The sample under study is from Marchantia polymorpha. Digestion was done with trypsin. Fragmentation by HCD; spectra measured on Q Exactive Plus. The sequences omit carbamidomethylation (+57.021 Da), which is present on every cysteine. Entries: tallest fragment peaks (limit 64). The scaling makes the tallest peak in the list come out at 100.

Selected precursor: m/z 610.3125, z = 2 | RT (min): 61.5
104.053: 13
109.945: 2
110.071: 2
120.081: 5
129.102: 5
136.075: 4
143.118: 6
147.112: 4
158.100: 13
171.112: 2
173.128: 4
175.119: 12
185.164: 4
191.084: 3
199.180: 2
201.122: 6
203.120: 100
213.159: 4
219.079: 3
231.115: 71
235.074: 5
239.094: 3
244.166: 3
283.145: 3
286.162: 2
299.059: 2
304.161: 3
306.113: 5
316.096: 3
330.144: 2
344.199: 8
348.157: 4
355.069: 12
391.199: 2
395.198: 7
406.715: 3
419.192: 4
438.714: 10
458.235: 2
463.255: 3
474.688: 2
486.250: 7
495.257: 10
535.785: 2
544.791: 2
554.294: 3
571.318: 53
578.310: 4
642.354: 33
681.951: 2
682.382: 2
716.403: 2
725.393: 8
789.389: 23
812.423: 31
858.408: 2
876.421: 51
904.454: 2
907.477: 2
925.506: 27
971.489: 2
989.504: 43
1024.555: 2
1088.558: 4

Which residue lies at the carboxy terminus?
It is arginine (R).

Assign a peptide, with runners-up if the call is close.
MVLSM[+15.9949]APGLER
P(correct): 99%
Next best: none

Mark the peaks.
175.119 → y1
304.161 → y2
571.318 → y5
286.162 → y5^2
642.354 → y6
789.389 → y7
395.198 → y7^2
876.421 → y8
438.714 → y8^2
989.504 → y9
495.257 → y9^2
544.791 → y10^2
231.115 → b2
344.199 → b3
554.294 → y5-NH3
725.393 → y7-CH4SO
812.423 → y8-CH4SO
858.408 → y8-H2O
406.715 → y8-CH4SO^2
925.506 → y9-CH4SO
971.489 → y9-H2O
463.255 → y9-CH4SO^2
486.250 → y9-H2O^2
535.785 → y10-H2O^2
203.120 → a2
578.310 → precursor-CH4SO^2
143.118 → int(GL-CO)
171.112 → int(GL)
173.128 → int(LS-CO)
185.164 → int(VL-CO)
191.084 → int(M[+15.9949]A-CO)
201.122 → int(LS)
213.159 → int(VL)
219.079 → int(M[+15.9949]A)
235.074 → int(SM[+15.9949])
306.113 → int(SM[+15.9949]A)
330.144 → int(LSM[+15.9949]-H2O)
348.157 → int(LSM[+15.9949])
419.192 → int(LSM[+15.9949]A)
104.053 → imm. M